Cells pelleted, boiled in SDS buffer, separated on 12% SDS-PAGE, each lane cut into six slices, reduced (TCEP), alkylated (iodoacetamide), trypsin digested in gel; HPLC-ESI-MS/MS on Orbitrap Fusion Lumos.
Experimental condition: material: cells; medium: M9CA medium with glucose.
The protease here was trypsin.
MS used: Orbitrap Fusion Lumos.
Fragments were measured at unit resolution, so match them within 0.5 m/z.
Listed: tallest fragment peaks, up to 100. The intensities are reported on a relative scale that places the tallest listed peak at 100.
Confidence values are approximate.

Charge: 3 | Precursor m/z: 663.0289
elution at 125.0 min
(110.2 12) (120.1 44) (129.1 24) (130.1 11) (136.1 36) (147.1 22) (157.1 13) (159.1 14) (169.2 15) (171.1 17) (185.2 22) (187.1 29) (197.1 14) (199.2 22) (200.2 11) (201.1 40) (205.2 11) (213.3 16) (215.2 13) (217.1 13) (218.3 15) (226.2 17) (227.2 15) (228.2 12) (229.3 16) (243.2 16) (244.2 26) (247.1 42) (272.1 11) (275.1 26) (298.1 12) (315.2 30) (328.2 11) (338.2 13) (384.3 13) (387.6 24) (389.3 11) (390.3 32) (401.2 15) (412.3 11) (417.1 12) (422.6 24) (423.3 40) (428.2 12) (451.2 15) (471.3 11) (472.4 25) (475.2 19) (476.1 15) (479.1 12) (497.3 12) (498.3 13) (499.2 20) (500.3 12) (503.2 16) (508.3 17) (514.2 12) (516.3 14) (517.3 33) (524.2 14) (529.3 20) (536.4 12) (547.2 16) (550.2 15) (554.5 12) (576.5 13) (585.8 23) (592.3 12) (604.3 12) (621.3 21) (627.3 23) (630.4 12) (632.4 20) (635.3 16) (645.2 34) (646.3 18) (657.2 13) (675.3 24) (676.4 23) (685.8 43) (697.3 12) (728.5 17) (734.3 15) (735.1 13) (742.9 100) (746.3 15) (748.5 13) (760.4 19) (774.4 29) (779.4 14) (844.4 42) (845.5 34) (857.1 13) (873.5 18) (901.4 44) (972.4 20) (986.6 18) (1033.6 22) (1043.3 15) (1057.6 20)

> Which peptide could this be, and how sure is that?
1) [-17.0265]-QYDINEAIALLKELATAK - 99%

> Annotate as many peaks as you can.
y1 +K 147.1
y2 +A 218.3
y4 +AT 390.3
y6 +EL 632.4
y7 +K 760.4
y8 +L 873.5
y9 +L 986.6
y10 +A 1057.6
y10++ 529.3
y11++ +I 585.8
y12++ +A 621.3
y13++ +E 685.8
y16++ +DIN 857.1
b2 +[-17.0265]-QY 275.1
b6 746.3
a2 247.1
b4 or y5 503.2
y14++ or b13++ 742.9
immonium Y 136.1

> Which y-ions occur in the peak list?
y1, y2, y4, y6, y7, y8, y9, y10, y11, y12, y13 and y16.

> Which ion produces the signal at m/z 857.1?
m/z 857.1, ion y16++, the last 16 residues (DINEAIALLKELATAK), charge 2+.

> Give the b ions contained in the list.
b2 and b6.